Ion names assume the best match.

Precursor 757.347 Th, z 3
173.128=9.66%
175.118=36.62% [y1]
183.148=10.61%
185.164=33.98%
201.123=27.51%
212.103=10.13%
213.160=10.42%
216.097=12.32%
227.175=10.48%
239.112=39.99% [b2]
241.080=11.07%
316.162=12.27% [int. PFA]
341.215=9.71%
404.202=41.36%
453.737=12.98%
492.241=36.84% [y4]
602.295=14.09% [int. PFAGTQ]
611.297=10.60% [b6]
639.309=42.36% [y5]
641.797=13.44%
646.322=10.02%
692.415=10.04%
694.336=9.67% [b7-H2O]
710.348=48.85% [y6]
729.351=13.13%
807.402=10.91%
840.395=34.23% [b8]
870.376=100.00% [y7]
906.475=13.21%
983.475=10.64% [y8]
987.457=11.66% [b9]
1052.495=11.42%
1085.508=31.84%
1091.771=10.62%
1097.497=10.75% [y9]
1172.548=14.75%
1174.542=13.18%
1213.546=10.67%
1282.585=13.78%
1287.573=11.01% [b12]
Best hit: THPFAGTQFADNIC(cam)AFSTER [confident, 99%]
Theoretical neutral mass: 2269.0222 Da
Backbone bonds with an ion: 11 of 19
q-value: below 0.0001
Protein's organism: Phaeocystis antarctica
Precursor neutral mass: 2269.019 Da
Order taken from the database: T1-H2, P3-G6, T7-Q8, A10-D11, S17-E19

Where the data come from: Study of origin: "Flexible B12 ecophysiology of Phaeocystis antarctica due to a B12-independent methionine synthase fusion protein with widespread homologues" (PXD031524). Origin (species): Phaeocystis antarctica. The proteins underwent trypsin digestion. Data were collected on Q Exactive.